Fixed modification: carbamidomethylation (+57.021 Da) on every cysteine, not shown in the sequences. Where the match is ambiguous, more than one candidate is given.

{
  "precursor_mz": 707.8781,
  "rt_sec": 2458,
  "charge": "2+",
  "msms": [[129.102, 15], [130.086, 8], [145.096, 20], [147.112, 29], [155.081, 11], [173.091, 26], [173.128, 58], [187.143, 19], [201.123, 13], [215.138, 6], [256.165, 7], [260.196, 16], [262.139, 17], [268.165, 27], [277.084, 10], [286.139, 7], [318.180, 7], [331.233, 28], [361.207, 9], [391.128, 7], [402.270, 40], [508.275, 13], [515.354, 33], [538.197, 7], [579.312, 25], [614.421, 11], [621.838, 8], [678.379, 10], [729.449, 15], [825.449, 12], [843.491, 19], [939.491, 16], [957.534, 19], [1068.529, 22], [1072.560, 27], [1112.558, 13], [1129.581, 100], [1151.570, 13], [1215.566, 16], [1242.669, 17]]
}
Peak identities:
- y1 +K, 147.112
- y2 +L, 260.196
- y3 +A, 331.233
- y4 +A, 402.270
- y5 +L, 515.354
- y6 +V, 614.421
- y7 +D, 729.449
- y8 +N, 843.491
- y9 +N, 957.534
- y10 +D, 1072.560
- y11 +G, 1129.581
- y12 +L, 1242.669
- y12²⁺, 621.838
- b2 +AT, 173.091
- y1-H2O, 129.102
- y1-NH3, 130.086
- y11-NH3, 1112.558
- b2-H2O, 155.081
- b3-H2O, 268.165
- a2, 145.096
- internal TL-CO, 187.143
- internal TL, 215.138
- internal LAA, 256.165
- internal LGD, 286.139
Best candidate: ATLGDNNDVLAALK
Match probability: 99%
Lower-ranked matches: -
Calculated mass: 1413.7464 Da
Backbone bonds with an ion: 12 of 13
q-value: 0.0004
Taxon: Flavobacterium johnsoniae
Neutral mass: 1413.742 Da
Residues the ladder does not order: A1-T2

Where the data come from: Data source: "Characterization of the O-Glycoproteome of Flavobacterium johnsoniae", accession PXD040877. Sample origin: Flavobacterium johnsoniae UW101. Sample conditions: strain: UW101; extract: SDS-PAGE gel bands, trypsin digest. The sample was digested using trypsin. The spectra were recorded on Orbitrap Fusion Lumos.